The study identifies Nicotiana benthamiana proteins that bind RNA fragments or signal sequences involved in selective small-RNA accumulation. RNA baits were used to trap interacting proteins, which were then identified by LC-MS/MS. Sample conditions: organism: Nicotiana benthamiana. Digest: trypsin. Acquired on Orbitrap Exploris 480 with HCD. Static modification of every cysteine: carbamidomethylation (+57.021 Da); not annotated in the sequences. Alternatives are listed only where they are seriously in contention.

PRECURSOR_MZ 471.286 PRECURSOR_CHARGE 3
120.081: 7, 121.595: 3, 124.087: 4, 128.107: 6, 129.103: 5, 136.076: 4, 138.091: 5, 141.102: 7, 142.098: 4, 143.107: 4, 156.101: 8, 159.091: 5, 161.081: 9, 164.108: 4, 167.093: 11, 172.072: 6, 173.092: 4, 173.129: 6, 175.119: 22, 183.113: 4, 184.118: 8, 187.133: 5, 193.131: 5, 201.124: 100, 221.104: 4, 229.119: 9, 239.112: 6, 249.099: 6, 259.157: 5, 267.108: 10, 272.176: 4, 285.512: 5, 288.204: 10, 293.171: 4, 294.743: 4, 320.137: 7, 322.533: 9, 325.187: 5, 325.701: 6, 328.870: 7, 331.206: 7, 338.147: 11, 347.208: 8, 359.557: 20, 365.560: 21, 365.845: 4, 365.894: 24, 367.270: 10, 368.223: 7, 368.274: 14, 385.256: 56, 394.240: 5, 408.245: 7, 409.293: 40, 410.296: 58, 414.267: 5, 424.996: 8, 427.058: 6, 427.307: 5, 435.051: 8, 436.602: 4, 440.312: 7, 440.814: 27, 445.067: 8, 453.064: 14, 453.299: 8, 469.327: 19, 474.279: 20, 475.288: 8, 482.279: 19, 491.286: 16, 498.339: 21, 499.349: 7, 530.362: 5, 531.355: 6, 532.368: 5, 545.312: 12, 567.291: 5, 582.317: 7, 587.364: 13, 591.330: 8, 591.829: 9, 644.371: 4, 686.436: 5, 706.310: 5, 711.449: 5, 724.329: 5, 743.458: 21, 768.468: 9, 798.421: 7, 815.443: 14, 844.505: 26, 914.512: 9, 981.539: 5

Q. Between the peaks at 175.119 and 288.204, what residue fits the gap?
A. Difference 113.085, in line with leucine or isoleucine (L/I) (residue mass 113.084).

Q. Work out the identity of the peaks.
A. {"y1": 175.12, "y2": 288.20, "y3": 385.26, "y3++": 193.13, "y4": 498.34, "y6": 711.45, "y7": 768.47, "b4": 414.27, "b5": 545.31, "b6": 644.37, "b8": 815.44, "b9": 914.51, "y3-NH3": 368.22, "y9-NH3++": 491.29, "b2-NH3": 183.11, "b8-NH3": 798.42}

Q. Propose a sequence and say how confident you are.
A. KATLMVGNVLPLR
Certainty: secure

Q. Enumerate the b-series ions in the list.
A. b4, b5, b6, b8 and b9.

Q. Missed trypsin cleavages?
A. Total missed: 1 (after K1).

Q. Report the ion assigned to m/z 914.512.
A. The identity of the m/z 914.512 peak is b9: the first 9 residues (KATLMVGNV), charge 1+.